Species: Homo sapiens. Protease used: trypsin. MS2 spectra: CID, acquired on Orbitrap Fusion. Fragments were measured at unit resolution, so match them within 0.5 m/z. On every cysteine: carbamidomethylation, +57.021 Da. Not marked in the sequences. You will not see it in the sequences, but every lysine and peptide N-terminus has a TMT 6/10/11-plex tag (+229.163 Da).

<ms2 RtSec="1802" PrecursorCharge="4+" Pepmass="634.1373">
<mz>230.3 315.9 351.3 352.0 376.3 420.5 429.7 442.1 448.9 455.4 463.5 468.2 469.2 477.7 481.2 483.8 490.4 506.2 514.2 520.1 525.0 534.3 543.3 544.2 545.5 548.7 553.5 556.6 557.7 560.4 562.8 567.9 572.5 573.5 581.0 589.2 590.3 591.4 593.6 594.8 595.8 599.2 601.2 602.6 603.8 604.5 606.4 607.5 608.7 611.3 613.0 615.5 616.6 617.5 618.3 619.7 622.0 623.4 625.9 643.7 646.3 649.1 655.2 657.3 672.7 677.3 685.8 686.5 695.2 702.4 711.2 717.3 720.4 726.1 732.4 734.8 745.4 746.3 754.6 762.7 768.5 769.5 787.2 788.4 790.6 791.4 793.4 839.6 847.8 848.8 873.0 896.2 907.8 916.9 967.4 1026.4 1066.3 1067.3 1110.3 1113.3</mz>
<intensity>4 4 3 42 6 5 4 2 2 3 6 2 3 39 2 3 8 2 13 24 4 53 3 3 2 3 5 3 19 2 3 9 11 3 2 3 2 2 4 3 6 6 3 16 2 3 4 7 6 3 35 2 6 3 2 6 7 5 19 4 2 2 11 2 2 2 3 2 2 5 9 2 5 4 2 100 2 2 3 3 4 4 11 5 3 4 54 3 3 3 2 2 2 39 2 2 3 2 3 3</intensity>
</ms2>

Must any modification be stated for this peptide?
No, nothing to report.

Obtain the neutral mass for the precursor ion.
Result 2532.520 Da; calc: (m/z − 1.00728) × 4.

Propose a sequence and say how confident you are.
1) KDHNIPQESPKPVK (prob. 0.99)

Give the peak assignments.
{"y1": 376.3, "y3": 572.5, "y5^2+": 514.2, "y6^2+": 557.7, "y7^2+": 622.0, "y9^2+": 734.8, "y9^3+": 490.4, "y12^2+": 916.9, "b2": 702.4, "b2^2+": 352.0, "b4^2+": 477.7, "b8^2+": 711.2, "b11^3+": 655.2, "y7-H2O^2+": 613.0, "y3 13C": 573.5}

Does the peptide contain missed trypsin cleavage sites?
1 in total, after K1.

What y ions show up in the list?
y1, y3, y5, y6, y7, y9 and y12.